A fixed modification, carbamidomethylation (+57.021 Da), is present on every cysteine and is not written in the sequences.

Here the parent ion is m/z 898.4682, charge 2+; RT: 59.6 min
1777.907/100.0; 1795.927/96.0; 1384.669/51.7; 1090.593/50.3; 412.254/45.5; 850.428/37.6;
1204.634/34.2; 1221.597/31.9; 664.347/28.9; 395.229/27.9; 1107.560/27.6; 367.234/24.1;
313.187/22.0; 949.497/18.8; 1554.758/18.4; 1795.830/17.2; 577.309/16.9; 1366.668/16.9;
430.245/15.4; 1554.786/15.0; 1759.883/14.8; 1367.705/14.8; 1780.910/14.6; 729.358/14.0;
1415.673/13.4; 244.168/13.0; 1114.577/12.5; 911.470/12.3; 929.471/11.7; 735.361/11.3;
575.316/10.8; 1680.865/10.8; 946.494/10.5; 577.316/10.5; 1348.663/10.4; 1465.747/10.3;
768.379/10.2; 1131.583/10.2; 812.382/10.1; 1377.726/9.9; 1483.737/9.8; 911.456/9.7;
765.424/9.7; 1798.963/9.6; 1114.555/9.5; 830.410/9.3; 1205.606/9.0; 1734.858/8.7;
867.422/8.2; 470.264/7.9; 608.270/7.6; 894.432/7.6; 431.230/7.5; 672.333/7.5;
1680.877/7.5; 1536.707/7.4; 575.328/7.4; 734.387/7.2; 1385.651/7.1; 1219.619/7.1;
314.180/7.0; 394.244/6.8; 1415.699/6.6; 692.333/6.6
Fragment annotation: y2 +KP at 244.168, y3 +W at 430.245, y4 +F at 577.316, y5 +S at 664.347, y6 +W at 850.428, y7 +V at 949.497, y9 +GT at 1107.560, y10 +N at 1221.597, y11 +Y at 1384.669, y12 +V at 1483.737, y13 +A at 1554.786, b3 +QLA at 313.187, b4 +V at 412.254, b5 +Y at 575.316, b9 at 946.494, b11 +WS at 1219.619, b12 +F at 1366.668, b14 +WK at 1680.865, y12-H2O at 1465.747, b4-H2O at 394.244, b4-NH3 at 395.229, b6-NH3 at 672.333, b7-NH3 at 729.358, b8-NH3 at 830.410, b9-NH3 at 929.471, b10-H2O at 1114.577, b12-H2O at 1348.663, parent at 1795.927
Peptide call: QLAVYNGTVWSFWKP (0.99)
PTMs: none | Molecular formula: C88H122N20O21 | Observed mass: 1794.922 Da
Further peaks fit a co-eluting peptide: TMVVYNPDITNYIVR, charge 2, m/z 899.47; its peaks: b4 at 431.230, y6 at 765.424, y9 at 1090.593, y10 at 1204.634, y11 at 1367.705

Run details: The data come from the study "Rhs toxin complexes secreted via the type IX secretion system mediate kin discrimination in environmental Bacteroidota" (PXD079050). Material from Chryseobacterium nematophagum was analysed. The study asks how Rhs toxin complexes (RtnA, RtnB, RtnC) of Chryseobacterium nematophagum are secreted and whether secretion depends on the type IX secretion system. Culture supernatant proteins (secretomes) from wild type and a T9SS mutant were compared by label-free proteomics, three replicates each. Peptides were generated by digestion with trypsin. Spectrometer: timsTOF HT.